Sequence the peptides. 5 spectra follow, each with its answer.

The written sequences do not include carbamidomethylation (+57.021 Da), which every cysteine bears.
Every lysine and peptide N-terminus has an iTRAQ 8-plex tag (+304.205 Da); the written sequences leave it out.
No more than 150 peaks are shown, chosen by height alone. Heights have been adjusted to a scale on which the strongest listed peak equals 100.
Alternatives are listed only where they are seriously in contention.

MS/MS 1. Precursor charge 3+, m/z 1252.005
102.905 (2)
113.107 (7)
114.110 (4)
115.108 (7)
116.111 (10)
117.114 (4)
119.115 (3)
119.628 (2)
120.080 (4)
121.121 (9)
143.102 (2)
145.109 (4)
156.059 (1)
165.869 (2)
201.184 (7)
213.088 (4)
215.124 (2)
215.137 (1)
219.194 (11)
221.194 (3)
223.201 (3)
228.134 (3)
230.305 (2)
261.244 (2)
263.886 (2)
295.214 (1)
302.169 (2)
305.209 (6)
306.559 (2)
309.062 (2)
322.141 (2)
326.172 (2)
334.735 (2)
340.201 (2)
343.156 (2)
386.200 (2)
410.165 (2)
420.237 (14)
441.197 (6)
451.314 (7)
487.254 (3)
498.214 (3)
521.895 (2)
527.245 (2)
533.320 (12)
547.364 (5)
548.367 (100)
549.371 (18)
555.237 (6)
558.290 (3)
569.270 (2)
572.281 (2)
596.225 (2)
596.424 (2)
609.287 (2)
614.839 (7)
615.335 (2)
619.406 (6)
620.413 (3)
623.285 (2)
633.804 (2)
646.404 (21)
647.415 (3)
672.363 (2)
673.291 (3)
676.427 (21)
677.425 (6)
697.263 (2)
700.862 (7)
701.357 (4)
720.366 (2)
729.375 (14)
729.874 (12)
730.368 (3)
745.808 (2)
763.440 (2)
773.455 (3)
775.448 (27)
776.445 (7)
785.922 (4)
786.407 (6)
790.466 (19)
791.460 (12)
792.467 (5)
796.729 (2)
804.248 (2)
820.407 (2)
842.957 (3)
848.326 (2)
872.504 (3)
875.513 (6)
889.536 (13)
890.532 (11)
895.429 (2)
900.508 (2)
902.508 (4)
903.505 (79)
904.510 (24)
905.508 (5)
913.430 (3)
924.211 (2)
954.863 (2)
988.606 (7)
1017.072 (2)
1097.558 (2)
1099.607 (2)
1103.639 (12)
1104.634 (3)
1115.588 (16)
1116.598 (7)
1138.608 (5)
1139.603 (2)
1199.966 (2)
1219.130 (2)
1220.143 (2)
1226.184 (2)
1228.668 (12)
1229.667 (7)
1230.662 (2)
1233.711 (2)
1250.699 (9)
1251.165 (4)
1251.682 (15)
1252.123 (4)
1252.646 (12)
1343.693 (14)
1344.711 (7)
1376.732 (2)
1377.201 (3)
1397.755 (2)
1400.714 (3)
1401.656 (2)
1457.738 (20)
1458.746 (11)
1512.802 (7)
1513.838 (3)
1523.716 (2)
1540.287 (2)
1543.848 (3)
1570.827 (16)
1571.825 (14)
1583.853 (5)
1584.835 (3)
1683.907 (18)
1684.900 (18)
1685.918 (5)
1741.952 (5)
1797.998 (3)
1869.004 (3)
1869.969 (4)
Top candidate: DLLEQPDIDGGLIGGASLTADFFN[Deamidated]VVNGAPK as its M+1 isotope (90%)
Backbone bonds with an ion: 26 of 30
Ion assignments: 113.107 = reporter ion; 114.110 = reporter ion; 115.108 = reporter ion; 116.111 = reporter ion; 117.114 = reporter ion; 119.115 = reporter ion; 121.121 = reporter ion; 213.088 = internal PD; 215.137 = internal LT; 228.134 = internal GGL; 302.169 = internal SLT; 305.209 = cleaved tag; 326.172 = internal PDI; 420.237 = b1; 441.197 = internal PDID; 451.314 = y1; 498.214 = internal PDIDG; 533.320 = b2; 548.367 = y2; 549.371 = y2+i; 555.237 = internal PDIDGG; 619.406 = y3; 620.413 = y3+i; 646.404 = b3; 676.427 = y4; 677.425 = y4+i; 773.455 = y5-NH3; 775.448 = b4; 776.445 = b4+i; 790.466 = y5; 842.957 = y13²⁺; 872.504 = y6-NH3; 875.513 = a5; 889.536 = y6; 890.532 = y6+i; 903.505 = b5; 904.510 = b5+i; 905.508 = b5+2i; 988.606 = y7; 1097.558 = b7-H2O; 1103.639 = y8; 1104.634 = y8+i; 1115.588 = b7; 1116.598 = b7+i; 1228.668 = b8; 1229.667 = b8+i; 1230.662 = b8+2i; 1343.693 = b9; 1377.201 = y25²⁺; 1397.755 = y10; 1400.714 = b10; 1457.738 = b11; 1458.746 = b11+i; 1512.802 = y11; 1570.827 = b12; 1571.825 = b12+i; 1583.853 = y12; 1683.907 = b13; 1684.900 = b13+i; 1869.004 = b16

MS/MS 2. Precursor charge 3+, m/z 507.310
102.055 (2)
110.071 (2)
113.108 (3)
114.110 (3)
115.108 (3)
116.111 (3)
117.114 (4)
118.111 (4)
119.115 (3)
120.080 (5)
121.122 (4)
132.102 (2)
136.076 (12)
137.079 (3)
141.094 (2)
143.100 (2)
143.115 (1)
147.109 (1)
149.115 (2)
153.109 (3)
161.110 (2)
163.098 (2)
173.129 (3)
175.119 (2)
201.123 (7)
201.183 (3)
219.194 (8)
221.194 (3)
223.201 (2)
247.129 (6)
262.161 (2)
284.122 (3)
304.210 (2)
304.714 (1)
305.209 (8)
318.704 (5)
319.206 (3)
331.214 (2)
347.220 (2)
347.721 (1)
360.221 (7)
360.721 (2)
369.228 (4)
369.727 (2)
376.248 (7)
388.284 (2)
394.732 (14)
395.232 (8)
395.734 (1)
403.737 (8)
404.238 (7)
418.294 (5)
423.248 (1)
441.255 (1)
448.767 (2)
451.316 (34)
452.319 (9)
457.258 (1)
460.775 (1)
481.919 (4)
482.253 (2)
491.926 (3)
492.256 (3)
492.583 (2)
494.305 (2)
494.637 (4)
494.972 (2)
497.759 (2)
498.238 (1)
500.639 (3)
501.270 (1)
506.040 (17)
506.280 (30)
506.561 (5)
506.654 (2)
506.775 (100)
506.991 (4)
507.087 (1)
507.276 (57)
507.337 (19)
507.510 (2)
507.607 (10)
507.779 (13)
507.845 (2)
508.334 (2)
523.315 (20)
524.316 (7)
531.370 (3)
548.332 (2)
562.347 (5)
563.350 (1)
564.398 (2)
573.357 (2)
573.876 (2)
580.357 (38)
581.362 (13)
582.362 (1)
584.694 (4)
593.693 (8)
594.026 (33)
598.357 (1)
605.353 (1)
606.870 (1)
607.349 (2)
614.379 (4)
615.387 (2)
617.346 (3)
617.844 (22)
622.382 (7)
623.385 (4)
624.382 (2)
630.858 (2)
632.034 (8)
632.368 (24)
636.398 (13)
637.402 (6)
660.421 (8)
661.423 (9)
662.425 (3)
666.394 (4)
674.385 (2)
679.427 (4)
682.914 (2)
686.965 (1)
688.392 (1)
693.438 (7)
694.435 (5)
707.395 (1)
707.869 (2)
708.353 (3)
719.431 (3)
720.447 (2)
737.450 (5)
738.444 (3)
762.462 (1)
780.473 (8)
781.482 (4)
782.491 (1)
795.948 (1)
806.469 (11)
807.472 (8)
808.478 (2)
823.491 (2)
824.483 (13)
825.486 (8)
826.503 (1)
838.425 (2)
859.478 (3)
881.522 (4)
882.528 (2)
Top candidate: AFITSIEK as its M+3 isotope (99%)
Backbone bonds with an ion: 7 of 7
Ion assignments: 102.055 = immonium E; 113.108 = reporter ion; 114.110 = reporter ion; 115.108 = reporter ion; 116.111 = reporter ion; 117.114 = reporter ion; 118.111 = reporter ion; 119.115 = reporter ion; 121.122 = reporter ion; 305.209 = cleaved tag; 347.220 = y3²⁺; 347.721 = y3²⁺+i; 376.248 = b1; 451.316 = y1; 452.319 = y1+i; 500.639 = prec-NH3³⁺; 523.315 = b2; 524.316 = b2+i; 562.347 = y2-H2O; 563.350 = y2-H2O+i; 580.357 = y2; 581.362 = y2+i; 582.362 = y2+2i; 636.398 = b3; 637.402 = b3+i; 693.438 = y3; 694.435 = y3+i; 719.431 = b4-H2O; 737.450 = b4; 762.462 = y4-H2O; 780.473 = y4; 781.482 = y4+i; 782.491 = y4+2i; 806.469 = b5-H2O; 807.472 = b5-H2O+i; 808.478 = b5-H2O+2i; 824.483 = b5; 825.486 = b5+i; 881.522 = y5; 882.528 = y5+i

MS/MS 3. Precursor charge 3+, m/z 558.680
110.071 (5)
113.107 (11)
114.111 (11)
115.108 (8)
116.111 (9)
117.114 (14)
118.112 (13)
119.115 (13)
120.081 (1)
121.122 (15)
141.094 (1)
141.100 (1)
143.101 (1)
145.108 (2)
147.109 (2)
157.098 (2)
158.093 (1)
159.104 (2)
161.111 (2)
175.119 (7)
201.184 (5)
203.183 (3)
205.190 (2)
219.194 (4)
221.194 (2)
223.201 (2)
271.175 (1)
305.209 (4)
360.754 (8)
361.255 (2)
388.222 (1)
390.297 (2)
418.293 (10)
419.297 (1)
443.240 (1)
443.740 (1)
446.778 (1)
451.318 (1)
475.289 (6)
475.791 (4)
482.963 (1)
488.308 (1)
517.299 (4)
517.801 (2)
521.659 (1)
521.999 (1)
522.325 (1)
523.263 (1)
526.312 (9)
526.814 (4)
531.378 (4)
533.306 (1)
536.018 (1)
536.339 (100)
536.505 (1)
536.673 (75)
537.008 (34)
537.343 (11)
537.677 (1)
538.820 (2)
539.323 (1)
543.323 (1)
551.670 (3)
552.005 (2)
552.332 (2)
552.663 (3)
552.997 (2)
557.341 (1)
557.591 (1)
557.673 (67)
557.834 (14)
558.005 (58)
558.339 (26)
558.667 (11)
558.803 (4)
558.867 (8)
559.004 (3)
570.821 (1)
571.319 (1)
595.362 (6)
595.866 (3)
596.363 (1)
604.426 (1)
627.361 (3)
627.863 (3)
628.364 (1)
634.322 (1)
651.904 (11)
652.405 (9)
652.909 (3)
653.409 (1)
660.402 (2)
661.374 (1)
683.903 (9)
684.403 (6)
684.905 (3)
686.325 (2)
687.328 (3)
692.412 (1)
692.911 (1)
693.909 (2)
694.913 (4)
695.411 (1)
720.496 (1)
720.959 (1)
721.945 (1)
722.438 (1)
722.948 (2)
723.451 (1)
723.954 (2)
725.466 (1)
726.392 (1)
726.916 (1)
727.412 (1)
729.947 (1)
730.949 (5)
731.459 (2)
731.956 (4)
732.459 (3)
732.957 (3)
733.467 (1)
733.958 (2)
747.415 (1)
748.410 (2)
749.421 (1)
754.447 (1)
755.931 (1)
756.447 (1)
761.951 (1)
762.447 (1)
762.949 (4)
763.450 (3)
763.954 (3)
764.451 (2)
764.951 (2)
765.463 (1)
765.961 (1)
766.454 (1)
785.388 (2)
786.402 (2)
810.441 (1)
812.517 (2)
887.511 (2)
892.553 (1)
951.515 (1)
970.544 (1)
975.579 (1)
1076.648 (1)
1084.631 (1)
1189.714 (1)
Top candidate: ILTM[Oxidation]GDKLR as its M+3 isotope (98%)
Backbone bonds with an ion: 6 of 8
Ion assignments: 113.107 = reporter ion; 114.111 = reporter ion; 115.108 = reporter ion; 116.111 = reporter ion; 117.114 = reporter ion; 118.112 = reporter ion; 119.115 = reporter ion; 121.122 = reporter ion; 158.093 = y1-NH3; 175.119 = y1; 271.175 = y2-NH3; 305.209 = cleaved tag; 360.754 = y3²⁺; 361.255 = y3²⁺+i; 390.297 = a1; 418.293 = b1; 419.297 = b1+i; 446.778 = y5²⁺; 531.378 = b2; 536.339 = prec-CH4SO³⁺; 536.673 = prec-CH4SO³⁺+i; 537.008 = prec-CH4SO³⁺+2i; 537.343 = prec-CH4SO³⁺+3i; 538.820 = y7-CH4SO²⁺; 539.323 = y7-CH4SO²⁺+i; 551.670 = prec-H2O³⁺; 552.005 = prec-H2O³⁺+i; 557.673 = prec³⁺; 558.005 = prec³⁺+i; 558.339 = prec³⁺+2i; 570.821 = y7²⁺; 571.319 = y7²⁺+i; 595.362 = y8-CH4SO²⁺; 595.866 = y8-CH4SO²⁺+i; 596.363 = y8-CH4SO²⁺+2i; 604.426 = a3; 627.361 = y8²⁺; 627.863 = y8²⁺+i; 628.364 = y8²⁺+2i; 683.903 = b7-NH3²⁺; 684.403 = b7-NH3²⁺+i; 684.905 = b7-NH3²⁺+2i; 692.412 = b7²⁺; 692.911 = b7²⁺+i; 720.496 = y3; 887.511 = b6-CH4SO; 892.553 = y5; 951.515 = b6; 975.579 = y6-CH4SO; 1189.714 = y8-CH4SO

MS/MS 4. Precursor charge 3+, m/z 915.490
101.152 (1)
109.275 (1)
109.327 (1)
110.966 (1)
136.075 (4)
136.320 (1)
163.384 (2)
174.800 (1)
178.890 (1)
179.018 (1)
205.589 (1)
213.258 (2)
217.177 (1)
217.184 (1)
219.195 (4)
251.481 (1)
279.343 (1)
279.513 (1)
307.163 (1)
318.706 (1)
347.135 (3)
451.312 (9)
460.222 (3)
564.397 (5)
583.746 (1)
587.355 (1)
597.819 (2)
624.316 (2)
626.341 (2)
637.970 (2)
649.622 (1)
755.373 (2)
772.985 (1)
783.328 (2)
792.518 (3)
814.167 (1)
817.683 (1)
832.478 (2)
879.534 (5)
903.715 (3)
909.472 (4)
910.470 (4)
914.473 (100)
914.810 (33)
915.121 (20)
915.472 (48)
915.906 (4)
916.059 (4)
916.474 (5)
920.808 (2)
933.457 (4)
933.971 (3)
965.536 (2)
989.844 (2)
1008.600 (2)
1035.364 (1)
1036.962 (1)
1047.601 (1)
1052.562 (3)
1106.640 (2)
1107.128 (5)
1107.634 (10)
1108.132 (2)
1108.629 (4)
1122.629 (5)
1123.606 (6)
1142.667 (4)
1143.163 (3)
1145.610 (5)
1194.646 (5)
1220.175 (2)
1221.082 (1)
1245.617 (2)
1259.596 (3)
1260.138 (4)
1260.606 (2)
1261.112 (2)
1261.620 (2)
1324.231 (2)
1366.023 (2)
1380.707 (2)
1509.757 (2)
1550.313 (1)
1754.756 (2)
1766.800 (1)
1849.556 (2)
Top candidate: LDLWGYAAGEQ[Deamidated]LNESDLLK (85%)
Backbone bonds with an ion: 12 of 18
Ion assignments: 136.075 = immonium Y; 451.312 = y1; 564.397 = y2; 792.518 = y4; 832.478 = b4; 879.534 = y5; 909.472 = prec-H2O³⁺; 1008.600 = y6; 1052.562 = b6; 1122.629 = y7; 1123.606 = b7; 1194.646 = b8; 1380.707 = b10; 1509.757 = b11

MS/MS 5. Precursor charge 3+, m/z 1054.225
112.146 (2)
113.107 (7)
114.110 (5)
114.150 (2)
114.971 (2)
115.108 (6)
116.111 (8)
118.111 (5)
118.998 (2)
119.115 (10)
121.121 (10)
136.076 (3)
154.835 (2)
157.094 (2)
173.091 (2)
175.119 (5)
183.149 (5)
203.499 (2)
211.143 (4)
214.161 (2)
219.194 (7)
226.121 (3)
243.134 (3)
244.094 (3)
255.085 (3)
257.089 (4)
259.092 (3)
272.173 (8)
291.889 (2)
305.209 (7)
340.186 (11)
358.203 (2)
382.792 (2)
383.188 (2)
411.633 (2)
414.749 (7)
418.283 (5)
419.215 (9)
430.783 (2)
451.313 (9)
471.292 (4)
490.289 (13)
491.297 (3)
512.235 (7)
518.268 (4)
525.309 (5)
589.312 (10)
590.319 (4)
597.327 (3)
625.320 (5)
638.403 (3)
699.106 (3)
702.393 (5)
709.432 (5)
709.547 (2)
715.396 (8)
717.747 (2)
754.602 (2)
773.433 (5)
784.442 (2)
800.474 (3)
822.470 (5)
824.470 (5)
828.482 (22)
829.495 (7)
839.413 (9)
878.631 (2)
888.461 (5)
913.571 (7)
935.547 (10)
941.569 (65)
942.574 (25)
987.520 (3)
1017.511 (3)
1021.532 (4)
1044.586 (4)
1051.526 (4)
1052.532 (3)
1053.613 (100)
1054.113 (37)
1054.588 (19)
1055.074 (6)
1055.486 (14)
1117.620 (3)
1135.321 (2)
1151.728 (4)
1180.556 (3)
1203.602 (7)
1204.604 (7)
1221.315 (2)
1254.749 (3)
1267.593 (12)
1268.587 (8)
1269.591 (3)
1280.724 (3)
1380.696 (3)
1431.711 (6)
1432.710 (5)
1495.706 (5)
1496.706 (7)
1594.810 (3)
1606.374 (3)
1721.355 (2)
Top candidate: NAPQLLPLEDGLVDISEYDAIAVM[Oxidation]PR as its M+1 isotope (99%)
Backbone bonds with an ion: 19 of 25
Ion assignments: 113.107 = reporter ion; 114.110 = reporter ion; 115.108 = reporter ion; 116.111 = reporter ion; 118.111 = reporter ion; 119.115 = reporter ion; 121.121 = reporter ion; 136.076 = immonium Y; 175.119 = y1; 183.149 = internal LP-CO; 211.143 = internal LP; 243.134 = internal LE; 272.173 = y2; 340.186 = internal PLE; 419.215 = y3; 490.289 = b2; 491.297 = b2+i; 512.235 = internal PLEDG; 518.268 = y4; 589.312 = y5; 590.319 = y5+i; 625.320 = internal PLEDGL; 702.393 = y6; 709.432 = y7-CH4SO; 715.396 = b4; 773.433 = y7; 828.482 = b5; 888.461 = y8; 913.571 = a6; 941.569 = b6; 942.574 = b6+i; 987.520 = y9-CH4SO; 1051.526 = y9; 1052.532 = y9+i; 1151.728 = b8; 1180.556 = y10; 1203.602 = y11-CH4SO; 1204.604 = y11-CH4SO+i; 1267.593 = y11; 1268.587 = y11+i; 1269.591 = y11+2i; 1280.724 = b9; 1380.696 = y12; 1431.711 = y13-CH4SO; 1432.710 = y13-CH4SO+i; 1495.706 = y13; 1496.706 = y13+i

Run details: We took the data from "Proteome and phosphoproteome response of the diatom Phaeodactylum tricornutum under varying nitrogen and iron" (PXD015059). This one is from Phaeodactylum tricornutum. The digest was prepared with trypsin. The mass spectrometer was LTQ Orbitrap Velos.